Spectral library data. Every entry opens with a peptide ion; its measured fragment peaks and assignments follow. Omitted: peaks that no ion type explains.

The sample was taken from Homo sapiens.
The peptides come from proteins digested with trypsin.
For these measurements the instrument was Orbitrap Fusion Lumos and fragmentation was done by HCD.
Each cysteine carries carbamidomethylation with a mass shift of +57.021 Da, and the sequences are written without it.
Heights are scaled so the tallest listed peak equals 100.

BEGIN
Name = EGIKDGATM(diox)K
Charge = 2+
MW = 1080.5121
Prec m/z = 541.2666
m/z	intensidade %	atribuição
129.1019	100	y1-H2O
130.0859	16	y1-NH3
147.1124	25	y1
159.0757	3	a2
169.0602	11	b2-H2O
187.0709	19	b2
242.1867	5	int(IK)
244.0924	4	int(DGA)
244.1292	5	int(KD)
247.0739	4	int(TM(diox)-H2O)
265.0849	8	int(TM(diox))
292.1329	7	y2-H2O
310.1429	44	y2
372.1870	6	int(KDGA)
383.1760	6	y7-NH3^2
391.6892	24	y7^2
411.1908	22	y3
448.2302	6	y8^2
476.7414	15	y9^2
482.2328	4	y4
521.2406	5	y5-H2O
525.2673	16	b5-H2O
532.2584	64	precursor-H2O^2
539.2499	39	y5
543.2784	5	b5
636.2651	15	y6-H2O
653.3301	3	b7-H2O
654.2766	70	y6
671.3380	4	b7
754.3781	5	b8-H2O
764.3585	6	y7-H2O
782.3716	51	y7
895.4633	3	y8
935.4153	3	b9
END
Reliability: 0.90